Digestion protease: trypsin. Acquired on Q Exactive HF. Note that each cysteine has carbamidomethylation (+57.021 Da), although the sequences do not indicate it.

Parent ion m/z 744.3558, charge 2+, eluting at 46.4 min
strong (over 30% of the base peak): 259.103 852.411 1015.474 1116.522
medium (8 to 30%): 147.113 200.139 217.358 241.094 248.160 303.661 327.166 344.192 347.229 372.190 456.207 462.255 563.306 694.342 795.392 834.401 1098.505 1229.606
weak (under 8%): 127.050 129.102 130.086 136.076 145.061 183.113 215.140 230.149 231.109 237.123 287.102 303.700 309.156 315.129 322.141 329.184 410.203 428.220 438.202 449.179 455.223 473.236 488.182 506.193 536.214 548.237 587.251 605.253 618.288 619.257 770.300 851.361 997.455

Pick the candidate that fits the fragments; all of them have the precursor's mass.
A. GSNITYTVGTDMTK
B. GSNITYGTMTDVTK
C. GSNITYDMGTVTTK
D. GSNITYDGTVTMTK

B, peptide GSNITYGTMTDVTK. The number of matched b and y ions is 10 for A, 15 for B, 10 for C and 10 for D.

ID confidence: very high, 99%
Assigned peaks: 147.11 is y1, 248.16 is y2, 347.23 is y3, 462.26 is y4, 563.31 is y5, 694.34 is y6, 795.39 is y7, 852.41 is y8, 1015.47 is y9, 1116.52 is y10, 1229.61 is y11, 145.06 is b2, 259.10 is b3, 372.19 is b4, 473.24 is b5, 129.10 is y1-H2O, 130.09 is y1-NH3, 230.15 is y2-H2O, 834.40 is y8-H2O, 997.46 is y9-H2O, 1098.51 is y10-H2O, 127.05 is b2-H2O, 241.09 is b3-H2O, 455.22 is b5-H2O, 456.21 is b5-NH3, 618.29 is b6-H2O, 231.11 is a3, 344.19 is a4, 215.14 is int(IT), 322.14 is int(TYG), 329.18 is int(NIT), 136.08 is imm(Y)